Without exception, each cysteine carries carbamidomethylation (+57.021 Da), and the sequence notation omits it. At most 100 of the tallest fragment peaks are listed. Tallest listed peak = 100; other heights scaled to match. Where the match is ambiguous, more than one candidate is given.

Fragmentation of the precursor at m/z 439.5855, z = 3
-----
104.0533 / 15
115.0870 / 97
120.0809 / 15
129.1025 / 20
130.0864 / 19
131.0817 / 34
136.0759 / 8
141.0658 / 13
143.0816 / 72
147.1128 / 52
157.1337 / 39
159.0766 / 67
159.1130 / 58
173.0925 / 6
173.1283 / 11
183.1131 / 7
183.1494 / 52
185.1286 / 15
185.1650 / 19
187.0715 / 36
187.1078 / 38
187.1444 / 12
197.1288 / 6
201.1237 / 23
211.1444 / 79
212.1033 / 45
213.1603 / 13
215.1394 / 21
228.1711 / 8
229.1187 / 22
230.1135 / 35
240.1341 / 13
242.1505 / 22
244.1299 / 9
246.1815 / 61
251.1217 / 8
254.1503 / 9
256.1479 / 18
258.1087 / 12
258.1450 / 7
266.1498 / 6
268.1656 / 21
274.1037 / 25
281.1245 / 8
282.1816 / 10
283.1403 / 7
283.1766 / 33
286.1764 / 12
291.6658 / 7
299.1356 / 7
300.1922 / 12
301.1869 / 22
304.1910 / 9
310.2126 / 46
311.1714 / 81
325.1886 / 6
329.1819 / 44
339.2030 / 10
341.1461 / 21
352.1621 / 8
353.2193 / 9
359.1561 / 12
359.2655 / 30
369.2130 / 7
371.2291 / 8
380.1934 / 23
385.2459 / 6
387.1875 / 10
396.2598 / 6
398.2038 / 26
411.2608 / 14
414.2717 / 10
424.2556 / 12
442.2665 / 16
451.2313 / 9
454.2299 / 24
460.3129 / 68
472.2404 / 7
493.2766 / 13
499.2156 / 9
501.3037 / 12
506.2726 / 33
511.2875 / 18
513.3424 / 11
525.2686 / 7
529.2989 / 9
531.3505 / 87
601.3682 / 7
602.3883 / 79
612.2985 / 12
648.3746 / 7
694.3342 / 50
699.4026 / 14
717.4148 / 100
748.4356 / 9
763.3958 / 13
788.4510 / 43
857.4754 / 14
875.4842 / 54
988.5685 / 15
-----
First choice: AASVISAN[Deamidated]AATIVK (prob. 0.99)
Mods: deamidation on N8 | Molecular formula: C57H101N15O20 | Calculated monoisotopic mass: 1315.7347 Da | Mass error: -0.0 ppm | Bonds covered: 12 of 13 | Taxon: Synechocystis sp. | Observed mass: 1315.735 Da | Order not shown by the fragments: none
Assigned peaks: 717.4148 -> y7; 115.0870 -> a2; 531.3505 -> y5; 311.1714 -> b4-H2O; 602.3883 -> y6; 143.0816 -> b2; 460.3129 -> y4; 159.0766 -> AS internal; 246.1815 -> y2; 159.1130 -> SV-CO internal; 875.4842 -> y9; 147.1128 -> y1; 212.1033 -> b3-H2O; 329.1819 -> b4; 788.4510 -> y8; 187.1078 -> SV internal; 187.0715 -> AN[Deamidated] internal; 230.1135 -> b3; 131.0817 -> AS-CO internal; 359.2655 -> y3; 274.1037 -> SAN[Deamidated] internal; 201.1237 -> IS internal; 301.1869 -> a4; 268.1656 -> ATI-H2O internal; 215.1394 -> TI internal; 129.1025 -> y1-H2O; 130.0864 -> y1-NH3; 185.1650 -> VI-CO internal; 511.2875 -> b6-H2O; 442.2665 -> b5; 988.5685 -> y10; 857.4754 -> y9-H2O; 699.4026 -> y7-H2O; 240.1341 -> ASV-H2O internal; 213.1603 -> VI internal; 141.0658 -> AS-H2O internal; 501.3037 -> a6; 258.1087 -> AN[Deamidated]A internal; 359.1561 -> N[Deamidated]AAT internal; 300.1922 -> SVI internal; 187.1444 -> TI-CO internal; 424.2556 -> b5-H2O; 286.1764 -> ATI internal; 173.1283 -> IS-CO internal; 513.3424 -> y5-H2O; 414.2717 -> a5; 282.1816 -> SVI-H2O internal; 387.1875 -> ISAN[Deamidated] internal; 529.2989 -> b6; 244.1299 -> AAT internal; 228.1711 -> y2-H2O; 371.2291 -> ASVI internal; 183.1131 -> IS-H2O internal; 258.1450 -> ASV internal; 197.1288 -> TI-H2O internal; 385.2459 -> ATIV internal; 173.0925 -> AT internal

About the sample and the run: This sample is of Synechocystis sp. PCC 6803 substr. GT-I origin. The sample: strain: PCC 6803 substrain GT-I; material: cells; medium: BG-11; setting: turbidostat photobioreactor, artificial day-night light regime, 7% CO2. Digested with trypsin. MS/MS on Q Exactive HF, fragmentation by HCD.